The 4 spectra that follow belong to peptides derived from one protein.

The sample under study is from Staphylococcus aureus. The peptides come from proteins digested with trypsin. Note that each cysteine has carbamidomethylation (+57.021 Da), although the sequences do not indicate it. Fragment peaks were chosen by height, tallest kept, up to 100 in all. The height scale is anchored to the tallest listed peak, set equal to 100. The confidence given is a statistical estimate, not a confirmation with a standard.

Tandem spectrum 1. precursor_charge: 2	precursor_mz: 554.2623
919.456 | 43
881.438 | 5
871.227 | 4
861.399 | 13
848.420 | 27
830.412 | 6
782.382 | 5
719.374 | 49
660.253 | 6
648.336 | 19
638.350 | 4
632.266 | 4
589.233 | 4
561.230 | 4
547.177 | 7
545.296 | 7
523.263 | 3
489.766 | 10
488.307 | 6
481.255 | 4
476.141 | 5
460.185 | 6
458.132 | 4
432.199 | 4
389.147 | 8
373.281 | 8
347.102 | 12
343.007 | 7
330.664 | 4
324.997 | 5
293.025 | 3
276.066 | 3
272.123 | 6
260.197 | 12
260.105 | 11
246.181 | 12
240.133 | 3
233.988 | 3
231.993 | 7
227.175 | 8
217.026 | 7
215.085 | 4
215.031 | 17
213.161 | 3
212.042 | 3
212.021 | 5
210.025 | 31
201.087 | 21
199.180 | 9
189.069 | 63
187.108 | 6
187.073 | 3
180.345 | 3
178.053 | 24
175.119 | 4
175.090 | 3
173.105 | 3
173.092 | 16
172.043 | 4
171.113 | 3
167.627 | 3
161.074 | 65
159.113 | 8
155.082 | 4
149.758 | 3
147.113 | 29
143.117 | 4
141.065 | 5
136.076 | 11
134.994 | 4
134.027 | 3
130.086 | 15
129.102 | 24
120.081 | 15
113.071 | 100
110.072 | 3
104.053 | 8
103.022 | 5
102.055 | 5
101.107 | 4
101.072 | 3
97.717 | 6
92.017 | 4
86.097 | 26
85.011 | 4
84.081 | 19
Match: GMAEACDILK
Confidence: 99%
Marked peaks: 161.074 a2 | 189.069 b2 | 719.374 y6 | 919.456 y8 | 147.113 y1 | 848.420 y7 | 86.097 imm. L/I | 129.102 y1-18 | 201.087 AE internal | 84.081 imm. K-17 | 648.336 y5 | 173.092 AE-28 internal | 130.086 y1-17 | 260.197 y2 | 347.102 ACD internal | 260.105 b3 | 199.180 IL-28 internal | 389.147 b4 | 104.053 imm. M | 373.281 y3 | 227.175 IL internal | 830.412 y7-18 | 272.123 AEA internal | 460.185 b5 | 488.307 y4 | 476.141 EACD internal | 102.055 imm. E | 101.107 imm. K | 276.066 CD internal

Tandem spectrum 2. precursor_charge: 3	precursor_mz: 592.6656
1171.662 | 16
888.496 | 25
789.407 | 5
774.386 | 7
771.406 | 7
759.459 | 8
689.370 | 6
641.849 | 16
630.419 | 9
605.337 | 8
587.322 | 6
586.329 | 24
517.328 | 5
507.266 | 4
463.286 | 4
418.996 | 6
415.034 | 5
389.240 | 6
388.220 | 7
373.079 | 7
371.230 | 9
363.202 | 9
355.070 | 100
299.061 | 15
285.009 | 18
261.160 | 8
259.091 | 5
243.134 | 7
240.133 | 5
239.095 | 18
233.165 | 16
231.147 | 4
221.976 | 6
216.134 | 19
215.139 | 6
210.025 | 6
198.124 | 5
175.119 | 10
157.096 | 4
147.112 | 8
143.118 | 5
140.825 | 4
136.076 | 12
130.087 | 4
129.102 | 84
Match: SKFIEPSVEEIKLEK
Confidence: 99%
Marked peaks: 129.102 y1-18 | 888.496 b8 | 586.329 y10^2 | 216.134 b2 | 1171.662 y10 | 641.849 y11-18^2 | 363.202 b3 | 630.419 y5 | 371.230 y3-18 | 759.459 y6 | 605.337 b5 | 147.112 y1 | 771.406 b7-18 | 389.240 y3 | 587.322 b5-18 | 198.124 b2-18 | 789.407 b7 | 517.328 y4 | 130.087 y1-17

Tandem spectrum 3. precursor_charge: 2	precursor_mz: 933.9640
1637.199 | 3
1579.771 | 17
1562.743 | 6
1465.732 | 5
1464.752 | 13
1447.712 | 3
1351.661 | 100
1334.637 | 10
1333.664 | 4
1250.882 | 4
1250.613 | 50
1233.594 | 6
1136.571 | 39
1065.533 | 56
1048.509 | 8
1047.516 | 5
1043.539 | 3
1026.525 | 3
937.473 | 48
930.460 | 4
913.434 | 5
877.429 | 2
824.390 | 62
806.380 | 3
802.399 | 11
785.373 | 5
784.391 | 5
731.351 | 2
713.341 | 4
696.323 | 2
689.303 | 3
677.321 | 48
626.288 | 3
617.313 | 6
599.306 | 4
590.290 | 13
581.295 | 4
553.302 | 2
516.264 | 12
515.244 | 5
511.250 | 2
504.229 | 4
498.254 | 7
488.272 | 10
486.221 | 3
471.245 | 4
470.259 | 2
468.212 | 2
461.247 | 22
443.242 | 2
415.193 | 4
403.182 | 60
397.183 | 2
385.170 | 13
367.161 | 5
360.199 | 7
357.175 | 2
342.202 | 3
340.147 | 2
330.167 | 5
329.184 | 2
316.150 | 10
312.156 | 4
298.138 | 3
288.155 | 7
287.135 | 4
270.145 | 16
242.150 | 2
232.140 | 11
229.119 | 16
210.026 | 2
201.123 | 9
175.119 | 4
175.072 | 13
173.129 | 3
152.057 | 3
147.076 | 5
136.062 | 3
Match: SSIDITNAQLFSETQGR
Confidence: 99%
Marked peaks: 1351.661 y12 | 824.390 y7 | 403.182 b4 | 1065.533 y9 | 1250.613 y11 | 677.321 y6 | 937.473 y8 | 1136.571 y10 | 461.247 y4 | 1579.771 y14 | 270.145 b3-18 | 229.119 ID internal | 385.170 b4-18 | 1464.752 y13 | 175.072 b2 | 590.290 y5 | 516.264 b5 | 232.140 y2 | 802.399 b8 | 488.272 a5 | 1334.637 y12-17 | 316.150 SID internal | 201.123 SI internal | 1048.509 y9-17 | 360.199 y3 | 498.254 b5-18 | 288.155 b3 | 1233.594 y11-17 | 1562.743 y14-17 | 617.313 b6 | 785.373 b8-17 | 330.167 DIT internal | 147.076 a2 | 784.391 b8-18 | 913.434 b9-17 | 1047.516 y9-18 | 415.193 TNAQ internal | 713.341 b7-18 | 287.135 TNA internal | 599.306 b6-18 | 175.119 y1 | 312.156 DIT-18 internal | 930.460 b9 | 1043.539 b10 | 298.138 SID-18 internal | 342.202 IDI internal | 806.380 y7-18 | 173.129 SI-28 internal | 1447.712 y13-17 | 329.184 ITN internal | 731.351 b7 | 242.150 QL internal

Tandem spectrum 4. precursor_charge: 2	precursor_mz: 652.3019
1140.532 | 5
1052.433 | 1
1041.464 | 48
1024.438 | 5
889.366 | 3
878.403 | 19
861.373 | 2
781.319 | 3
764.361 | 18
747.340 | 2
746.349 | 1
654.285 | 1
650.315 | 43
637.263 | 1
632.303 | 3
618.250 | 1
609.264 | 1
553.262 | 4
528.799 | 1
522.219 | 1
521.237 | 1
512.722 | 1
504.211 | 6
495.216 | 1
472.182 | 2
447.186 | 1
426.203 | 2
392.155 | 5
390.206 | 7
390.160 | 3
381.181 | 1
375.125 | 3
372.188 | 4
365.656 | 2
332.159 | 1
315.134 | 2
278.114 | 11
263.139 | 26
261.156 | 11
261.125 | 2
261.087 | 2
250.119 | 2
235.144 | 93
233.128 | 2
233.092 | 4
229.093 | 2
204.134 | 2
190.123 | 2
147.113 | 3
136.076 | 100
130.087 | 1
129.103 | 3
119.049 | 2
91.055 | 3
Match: YVYNNPYEGGK
Confidence: 99%
Marked peaks: 136.076 imm. Y | 235.144 a2 | 1041.464 y9 | 650.315 y6 | 263.139 b2 | 878.403 y8 | 764.361 y7 | 278.114 YN internal | 261.156 y3 | 504.211 NPYE internal | 1024.438 y9-17 | 1140.532 y10 | 392.155 YNN internal | 553.262 y5 | 372.188 y4-18 | 632.303 y6-18 | 129.103 y1-18 | 147.113 y1 | 204.134 y2 | 250.119 YN-28 internal | 861.373 y8-17 | 233.128 PY-28 internal | 426.203 b3 | 261.125 PY internal | 229.093 NN internal | 746.349 y7-18 | 447.186 PYEG internal | 521.237 y9^2 | 637.263 b5-17 | 512.722 y9-17^2 | 130.087 y1-17 | 654.285 b5

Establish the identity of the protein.
Phosphoribosylformylglycinamidine synthase subunit PurL (purL, P65900).

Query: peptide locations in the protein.
SKFIEPSVEEIKLEK (2-16), YVYNNPYEGGK (463-473), GMAEACDILK (517-526), SSIDITNAQLFSETQGR (653-669).

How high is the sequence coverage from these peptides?
Residue count: 53 covered of 729 total (7%).